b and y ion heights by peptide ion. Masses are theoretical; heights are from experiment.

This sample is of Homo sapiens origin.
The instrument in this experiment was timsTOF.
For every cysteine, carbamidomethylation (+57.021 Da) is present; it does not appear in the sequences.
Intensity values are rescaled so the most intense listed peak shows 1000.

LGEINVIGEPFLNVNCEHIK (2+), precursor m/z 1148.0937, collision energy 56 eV
300.155  748 "b3"
526.298  488 "y4"
527.282  559 "b5"
626.351  653 "b6"
739.435  449 "b7"
796.456  567 "b8"
800.372  504 "y6"
925.499  1000 "b9"
1013.483  94 "y8"
1370.688  402 "y11"
1556.753  173 "y13"

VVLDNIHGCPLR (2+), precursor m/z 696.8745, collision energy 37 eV
385.256  622 "y3"
427.255  659 "b4"
541.298  489 "b5"
545.286  496 "y4"
602.308  748 "y5"
654.382  629 "b6"
739.367  985 "y6"
848.462  481 "b8"
852.451  1000 "y7"
966.494  511 "y8"
1008.493  474 "b9"
1081.521  422 "y9"
1194.605  207 "y10"
1293.673  237 "y11"

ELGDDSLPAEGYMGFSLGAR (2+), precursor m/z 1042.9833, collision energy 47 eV
303.178  483 "y3"
617.241  483 "b6"
730.325  508 "b7"
1001.487  576 "y9"
1027.458  1000 "b10"
1058.509  407 "y10"
1355.641  848 "y13"

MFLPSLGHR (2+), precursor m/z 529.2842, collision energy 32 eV
279.116  227 "b2"
312.178  85 "y2"
392.200  39 "b3"
482.283  206 "y4"
569.315  668 "y5"
666.368  1000 "y6"
779.452  160 "y7"
926.521  128 "y8"

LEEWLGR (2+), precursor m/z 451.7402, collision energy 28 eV
232.140  271 "y2"
345.224  203 "y3"
372.177  177 "b3"
531.304  496 "y4"
558.256  122 "b4"
660.346  1000 "y5"
728.361  127 "b6"
789.389  623 "y6"

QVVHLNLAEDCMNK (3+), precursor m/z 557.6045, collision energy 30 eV
464.262  242 "b4"
552.227  382 "y4"
577.346  446 "b5"
667.254  1000 "y5"
672.805  471 "y11 2+"
691.389  255 "b6"
796.296  166 "y6"
804.473  191 "b7"
867.333  446 "y7"
980.418  57 "y8"

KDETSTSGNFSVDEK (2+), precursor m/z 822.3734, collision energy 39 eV
276.155  774 "y2"
373.172  262 "b3"
391.182  917 "y3"
474.219  417 "b4"
577.283  643 "y5"
920.396  464 "b9"
982.448  679 "y9"
1067.464  738 "b10"
1170.527  1000 "y11"
1271.575  595 "y12"
1515.645  298 "y14"

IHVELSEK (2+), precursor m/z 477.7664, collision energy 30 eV
251.150  442 "b2"
350.219  597 "b3"
363.187  318 "y3"
476.271  318 "y4"
479.261  299 "b4"
592.345  390 "b5"
605.314  149 "y5"
679.377  201 "b6"
704.383  1000 "y6"
841.441  390 "y7"